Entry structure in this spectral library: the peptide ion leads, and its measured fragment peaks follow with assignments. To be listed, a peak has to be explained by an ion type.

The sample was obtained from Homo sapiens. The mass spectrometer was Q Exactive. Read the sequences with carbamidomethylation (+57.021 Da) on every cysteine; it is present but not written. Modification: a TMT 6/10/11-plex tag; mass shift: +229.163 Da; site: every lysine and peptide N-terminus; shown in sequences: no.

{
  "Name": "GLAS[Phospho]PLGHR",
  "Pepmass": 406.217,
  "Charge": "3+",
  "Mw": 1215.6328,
  "m_z": [369.1997,175.1192,400.2760,482.2838,230.1704,185.1286,372.2812,287.1918,110.0718,540.3353,195.0877,158.0926,312.1777,471.3132,112.0874,352.1733,167.0927],
  "rel_int": [100.00,97.86,83.93,47.70,37.56,37.49,35.70,31.99,31.60,26.58,25.13,14.12,11.81,10.37,7.75,7.48,6.44],
  "annotation": ["y3+","y1+","b2+","y4+","tag ion","internal-LA","a2+","b1+","H immonium","b4-H3PO4+","internal-GH","y1-NH3+","y2+","b3+","R-NH3 immonium","y3-NH3+","internal-GH-CO"]
}
Confidence: 99%